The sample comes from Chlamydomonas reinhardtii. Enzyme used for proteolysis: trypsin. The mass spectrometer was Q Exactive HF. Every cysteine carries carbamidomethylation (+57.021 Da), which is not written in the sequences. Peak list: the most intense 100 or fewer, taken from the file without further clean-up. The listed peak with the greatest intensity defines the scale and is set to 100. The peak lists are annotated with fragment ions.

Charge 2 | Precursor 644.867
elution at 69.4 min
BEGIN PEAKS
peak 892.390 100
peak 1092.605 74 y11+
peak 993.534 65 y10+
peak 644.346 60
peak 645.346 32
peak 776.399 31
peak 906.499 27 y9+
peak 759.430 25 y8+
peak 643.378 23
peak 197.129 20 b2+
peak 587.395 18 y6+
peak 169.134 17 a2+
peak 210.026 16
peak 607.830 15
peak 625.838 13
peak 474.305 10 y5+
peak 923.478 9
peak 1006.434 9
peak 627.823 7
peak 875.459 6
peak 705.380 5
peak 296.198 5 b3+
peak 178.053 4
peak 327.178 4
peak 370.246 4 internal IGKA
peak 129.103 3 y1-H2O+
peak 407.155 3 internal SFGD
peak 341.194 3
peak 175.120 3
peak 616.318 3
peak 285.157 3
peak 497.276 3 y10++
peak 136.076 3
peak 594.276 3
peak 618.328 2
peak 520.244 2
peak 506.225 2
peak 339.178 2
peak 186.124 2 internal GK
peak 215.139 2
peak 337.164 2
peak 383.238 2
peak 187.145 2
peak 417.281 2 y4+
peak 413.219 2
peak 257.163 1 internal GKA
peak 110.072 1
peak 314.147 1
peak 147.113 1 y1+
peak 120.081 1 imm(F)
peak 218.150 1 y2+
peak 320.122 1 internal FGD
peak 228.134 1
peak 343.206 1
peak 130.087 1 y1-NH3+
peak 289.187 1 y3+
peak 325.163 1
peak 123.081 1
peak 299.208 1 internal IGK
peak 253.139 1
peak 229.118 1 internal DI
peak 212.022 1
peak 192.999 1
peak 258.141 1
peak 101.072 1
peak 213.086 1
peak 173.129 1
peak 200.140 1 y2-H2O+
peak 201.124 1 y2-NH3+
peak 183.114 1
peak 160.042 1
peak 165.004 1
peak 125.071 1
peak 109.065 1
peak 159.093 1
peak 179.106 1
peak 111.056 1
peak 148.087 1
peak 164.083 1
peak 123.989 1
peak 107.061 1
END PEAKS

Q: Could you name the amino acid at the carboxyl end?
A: Residue: lysine (K).

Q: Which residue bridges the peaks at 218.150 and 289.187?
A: The gap amounts to 71.037; the matching residue is alanine (A) at residue mass 71.037.

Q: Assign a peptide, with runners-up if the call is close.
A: PVVSFGDIGKAAK
Confidence: confident